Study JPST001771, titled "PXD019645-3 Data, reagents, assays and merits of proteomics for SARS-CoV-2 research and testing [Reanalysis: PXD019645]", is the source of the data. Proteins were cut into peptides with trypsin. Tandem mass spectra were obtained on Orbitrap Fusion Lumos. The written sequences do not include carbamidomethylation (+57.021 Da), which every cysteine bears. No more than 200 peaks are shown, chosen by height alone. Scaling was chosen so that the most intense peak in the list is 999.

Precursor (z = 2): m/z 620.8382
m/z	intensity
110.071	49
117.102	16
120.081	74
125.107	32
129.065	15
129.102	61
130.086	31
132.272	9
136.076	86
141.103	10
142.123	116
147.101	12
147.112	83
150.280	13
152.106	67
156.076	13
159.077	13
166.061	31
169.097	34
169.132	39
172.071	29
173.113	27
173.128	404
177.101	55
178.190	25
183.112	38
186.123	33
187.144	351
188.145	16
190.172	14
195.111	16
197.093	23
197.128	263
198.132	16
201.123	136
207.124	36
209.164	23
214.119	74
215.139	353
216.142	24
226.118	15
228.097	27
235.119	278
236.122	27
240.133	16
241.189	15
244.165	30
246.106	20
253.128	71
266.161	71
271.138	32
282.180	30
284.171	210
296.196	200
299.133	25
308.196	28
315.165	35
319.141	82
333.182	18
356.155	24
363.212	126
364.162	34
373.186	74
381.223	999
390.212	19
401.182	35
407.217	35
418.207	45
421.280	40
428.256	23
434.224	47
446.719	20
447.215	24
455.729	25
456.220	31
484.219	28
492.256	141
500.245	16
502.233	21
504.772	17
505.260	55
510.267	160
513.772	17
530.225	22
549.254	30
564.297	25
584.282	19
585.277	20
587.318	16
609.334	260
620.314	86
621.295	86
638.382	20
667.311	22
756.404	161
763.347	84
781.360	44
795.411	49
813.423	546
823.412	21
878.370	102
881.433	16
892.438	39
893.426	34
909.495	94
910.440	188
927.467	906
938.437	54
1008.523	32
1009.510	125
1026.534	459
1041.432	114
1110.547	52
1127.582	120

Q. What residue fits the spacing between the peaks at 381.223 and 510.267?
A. The spacing of 129.044 matches glutamate (E), whose residue mass is 129.043.

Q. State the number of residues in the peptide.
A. Number of residues: 11.

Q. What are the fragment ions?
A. [(110.071, "immonium H"), (120.081, "immonium F"), (129.102, "y1-H2O"), (130.086, "y1-NH3"), (147.112, "y1"), (172.071, "int. NG"), (173.128, "int. TV-CO"), (183.112, "int. TV-H2O"), (186.123, "int. VN-CO"), (187.144, "a2"), (188.145, "a2+i"), (197.128, "b2-H2O"), (198.132, "b2-H2O+i"), (201.123, "int. TV"), (207.124, "int. PH-CO"), (214.119, "int. VN"), (215.139, "b2"), (216.142, "b2+i"), (235.119, "int. PH"), (236.122, "int. PH+i"), (266.161, "y2-H2O"), (271.138, "int. VNG"), (284.171, "y2"), (296.196, "b3-H2O"), (315.165, "int. TVN"), (319.141, "int. NGF"), (363.212, "y3-H2O"), (364.162, "int. EPH"), (381.223, "y3"), (407.217, "y7²⁺"), (418.207, "int. VNGF"), (492.256, "y4-H2O"), (505.260, "y9-NH3²⁺"), (510.267, "y4"), (513.772, "y9²⁺"), (564.297, "y10²⁺"), (609.334, "y5"), (756.404, "y6"), (795.411, "y7-H2O"), (813.423, "y7"), (910.440, "y8-NH3"), (927.467, "y8"), (1008.523, "y9-H2O"), (1009.510, "y9-NH3"), (1026.534, "y9"), (1110.547, "y10-NH3"), (1127.582, "y10")]

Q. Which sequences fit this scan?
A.
1. LTVNGFVEPHK	almost certain